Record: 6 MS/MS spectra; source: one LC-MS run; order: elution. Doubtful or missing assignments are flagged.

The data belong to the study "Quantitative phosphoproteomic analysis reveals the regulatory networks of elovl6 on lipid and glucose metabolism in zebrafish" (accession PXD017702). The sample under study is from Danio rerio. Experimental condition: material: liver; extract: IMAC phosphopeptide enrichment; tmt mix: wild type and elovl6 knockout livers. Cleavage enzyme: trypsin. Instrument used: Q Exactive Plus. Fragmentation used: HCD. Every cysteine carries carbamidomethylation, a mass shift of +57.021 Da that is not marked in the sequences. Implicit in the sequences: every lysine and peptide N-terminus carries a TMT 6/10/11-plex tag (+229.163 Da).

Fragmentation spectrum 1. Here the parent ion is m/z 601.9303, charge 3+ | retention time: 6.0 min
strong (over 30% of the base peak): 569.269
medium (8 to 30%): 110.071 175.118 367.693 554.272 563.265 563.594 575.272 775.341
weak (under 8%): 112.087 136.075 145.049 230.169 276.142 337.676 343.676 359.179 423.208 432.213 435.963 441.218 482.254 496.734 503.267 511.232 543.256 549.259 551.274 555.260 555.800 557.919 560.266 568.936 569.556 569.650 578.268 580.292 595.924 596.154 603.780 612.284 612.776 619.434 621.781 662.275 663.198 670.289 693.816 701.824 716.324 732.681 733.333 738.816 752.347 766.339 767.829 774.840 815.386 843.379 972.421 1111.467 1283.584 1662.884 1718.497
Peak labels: 110.071 [imm(H)]; 112.087 [imm(R-NH3)]; 136.075 [imm(Y)]; 175.118 [y(1)]; 230.169 [cleaved tag]; 276.142 [b(3)-H3PO4²⁺]; 359.179 [y(5)-NH3²⁺]; 367.693 [y(5)²⁺]; 423.208 [y(3)-H2O]; 432.213 [y(6)²⁺]; 441.218 [y(3)]; 482.254 [b(2)]; 496.734 [y(7)²⁺]; 551.274 [b(3)-H3PO4]; 560.266 [internal EHRH]; 569.269 [precursor-H3PO4³⁺]; 578.268 [y(8)²⁺]; 580.292 [y(4)-NH3]; 595.924 [precursor-H2O³⁺]; 612.776 [y(9)-H3PO4²⁺]; 670.289 [y(10)-H3PO4²⁺]; 701.824 [b(9)-H3PO4²⁺]; 766.339 [b(10)-H3PO4²⁺]; 843.379 [b(5)-H3PO4]; 972.421 [b(6)-H3PO4]
Sequence: HDS[Phospho]YEEHRHER (99%)

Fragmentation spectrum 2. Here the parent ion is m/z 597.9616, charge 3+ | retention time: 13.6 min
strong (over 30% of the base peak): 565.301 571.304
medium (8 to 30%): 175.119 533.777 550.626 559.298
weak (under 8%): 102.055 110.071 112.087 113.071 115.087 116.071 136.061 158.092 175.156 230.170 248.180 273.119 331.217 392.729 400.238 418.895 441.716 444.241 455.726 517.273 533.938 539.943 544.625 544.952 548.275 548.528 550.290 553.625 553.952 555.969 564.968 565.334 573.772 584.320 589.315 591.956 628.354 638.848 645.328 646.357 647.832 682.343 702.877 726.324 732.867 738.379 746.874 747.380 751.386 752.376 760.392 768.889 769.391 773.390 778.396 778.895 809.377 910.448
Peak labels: 110.071 [imm(H)]; 112.087 [imm(R-NH3)]; 158.092 [y(1)-NH3]; 175.119 [y(1)]; 230.170 [cleaved tag]; 273.119 [y(2)-NH3]; 331.217 [b(1)]; 392.729 [b(5)-H3PO4²⁺]; 400.238 [b(2)-H3PO4]; 441.716 [b(5)²⁺]; 455.726 [y(7)²⁺]; 517.273 [y(4)]; 533.777 [y(8)²⁺]; 565.301 [precursor-H3PO4³⁺]; 589.315 [b(8)-H3PO4²⁺]; 591.956 [precursor-H2O³⁺]; 628.354 [b(4)-H3PO4]; 638.848 [b(9)-H3PO4²⁺]; 645.328 [y(5)]; 647.832 [y(10)²⁺]; 682.343 [y(11)-H3PO4²⁺]; 702.877 [b(10)-H3PO4²⁺]; 726.324 [b(4)]; 760.392 [b(11)-H3PO4²⁺]; 773.390 [y(6)]; 809.377 [b(11)²⁺]; 910.448 [y(7)]
Sequence: TS[Phospho]LDRHQQVQDR (99%)

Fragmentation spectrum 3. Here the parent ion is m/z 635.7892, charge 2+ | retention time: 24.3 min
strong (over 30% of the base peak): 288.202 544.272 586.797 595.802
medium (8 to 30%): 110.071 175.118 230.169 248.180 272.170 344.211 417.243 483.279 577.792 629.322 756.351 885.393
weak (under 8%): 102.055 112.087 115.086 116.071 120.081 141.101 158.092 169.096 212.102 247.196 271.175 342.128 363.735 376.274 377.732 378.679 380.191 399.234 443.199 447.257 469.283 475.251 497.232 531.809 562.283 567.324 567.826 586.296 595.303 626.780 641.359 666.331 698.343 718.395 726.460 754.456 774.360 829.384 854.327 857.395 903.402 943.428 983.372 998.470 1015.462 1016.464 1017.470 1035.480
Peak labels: 102.055 [imm(E)]; 112.087 [imm(R-NH3)]; 158.092 [y(1)-NH3]; 175.118 [y(1)]; 230.169 [cleaved tag]; 271.175 [y(2)-NH3]; 288.202 [y(2)]; 342.128 [internal PDE]; 344.211 [b(1)]; 399.234 [y(3)-H2O]; 417.243 [y(3)]; 447.257 [a(2)]; 475.251 [b(2)]; 544.272 [b(3)-H3PO4]; 586.797 [precursor-H3PO4²⁺]; 626.780 [precursor-H2O²⁺]; 629.322 [y(5)]; 698.343 [y(6)-H3PO4]; 756.351 [b(5)-H3PO4]; 829.384 [y(7)-H3PO4]; 854.327 [b(5)]; 885.393 [b(6)-H3PO4]; 983.372 [b(6)]; 998.470 [b(7)-H3PO4]
Sequence: NMS[Phospho]PDEIR (99%)

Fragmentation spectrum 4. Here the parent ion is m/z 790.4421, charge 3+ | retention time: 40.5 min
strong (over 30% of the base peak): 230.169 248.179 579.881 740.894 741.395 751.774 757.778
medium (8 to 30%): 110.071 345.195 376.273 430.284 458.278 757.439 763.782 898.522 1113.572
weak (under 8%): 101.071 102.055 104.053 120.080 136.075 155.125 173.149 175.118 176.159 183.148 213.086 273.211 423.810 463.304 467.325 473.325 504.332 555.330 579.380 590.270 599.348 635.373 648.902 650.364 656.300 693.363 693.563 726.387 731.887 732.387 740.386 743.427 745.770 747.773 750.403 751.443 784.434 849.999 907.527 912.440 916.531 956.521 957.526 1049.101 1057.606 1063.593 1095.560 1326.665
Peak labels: 101.071 [imm(Q)]; 120.080 [imm(F)]; 230.169 [cleaved tag]; 345.195 [b(1)]; 376.273 [y(1)]; 423.810 [y(3)²⁺]; 430.284 [a(2)]; 458.278 [b(2)]; 467.325 [y(4)²⁺]; 555.330 [b(3)]; 579.881 [y(6)²⁺]; 757.778 [precursor-H3PO4³⁺]; 784.434 [precursor-H2O³⁺]; 907.527 [y(13)-H3PO4²⁺]; 956.521 [y(13)²⁺]; 957.526 [b(7)]; 1113.572 [b(9)-H3PO4]
Sequence: DLPPFGTSS[Phospho]PQSLKK (80%); else DLPPFGTS[Phospho]SPQSLKK (15%)
These differ only in where the modification sits.

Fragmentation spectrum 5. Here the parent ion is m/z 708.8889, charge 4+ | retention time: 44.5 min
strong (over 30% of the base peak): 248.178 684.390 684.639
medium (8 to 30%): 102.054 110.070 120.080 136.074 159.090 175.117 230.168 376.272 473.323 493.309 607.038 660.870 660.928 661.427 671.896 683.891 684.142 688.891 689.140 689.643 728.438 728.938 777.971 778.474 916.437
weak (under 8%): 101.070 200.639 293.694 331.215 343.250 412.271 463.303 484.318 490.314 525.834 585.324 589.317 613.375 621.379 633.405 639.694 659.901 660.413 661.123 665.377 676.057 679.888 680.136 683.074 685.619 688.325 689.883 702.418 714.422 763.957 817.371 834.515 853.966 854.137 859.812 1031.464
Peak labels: 101.070 [imm(Q)]; 102.054 [imm(E)]; 175.117 [y(1)]; 230.168 [cleaved tag]; 293.694 [b(3)²⁺]; 412.271 [b(2)-H2O]; 639.694 [b(13)³⁺]; 684.390 [precursor-H3PO4⁴⁺]; 684.639 [precursor-H3PO4⁴⁺ isotope]; 688.325 [y(6)]; 817.371 [y(7)]; 916.437 [y(8)]; 1031.464 [y(9)]
Sequence: SIRPAPSIKS[Phospho]LLDVEGEQQAR (40%); else SIRPAPS[Phospho]IKSLLDVEGEQQAR (25%); else S[Phospho]IRPAPSIKSLLDVEGEQQAR (20%)
These differ only in where the modification sits.

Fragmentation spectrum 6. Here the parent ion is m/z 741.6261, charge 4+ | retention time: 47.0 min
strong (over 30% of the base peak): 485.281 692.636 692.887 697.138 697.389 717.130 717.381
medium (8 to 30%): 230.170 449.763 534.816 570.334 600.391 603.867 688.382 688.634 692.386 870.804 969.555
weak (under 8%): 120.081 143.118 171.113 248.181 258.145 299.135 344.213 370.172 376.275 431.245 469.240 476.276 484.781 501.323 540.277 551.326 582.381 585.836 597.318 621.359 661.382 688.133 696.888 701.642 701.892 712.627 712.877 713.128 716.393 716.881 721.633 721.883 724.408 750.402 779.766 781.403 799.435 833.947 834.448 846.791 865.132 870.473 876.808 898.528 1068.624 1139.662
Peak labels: 120.081 [imm(F)]; 230.170 [cleaved tag]; 344.213 [b(1)]; 376.275 [y(1)]; 431.245 [b(2)]; 551.326 [b(6)-H3PO4²⁺]; 597.318 [b(4)-H3PO4]; 603.867 [y(6)²⁺]; 621.359 [y(3)]; 661.382 [y(7)²⁺]; 717.130 [precursor-H3PO4⁴⁺]; 717.381 [precursor-H3PO4⁴⁺ isotope]; 750.402 [y(4)]; 799.435 [y(9)²⁺]; 833.947 [y(10)-H3PO4²⁺]; 834.448 [y(10)-H3PO4²⁺ isotope]
Sequence: NSPS[Phospho]FKS[Phospho]FEDKVENMK (85%); else NS[Phospho]PSFKS[Phospho]FEDKVENMK (15%)
These differ only in where the modification sits.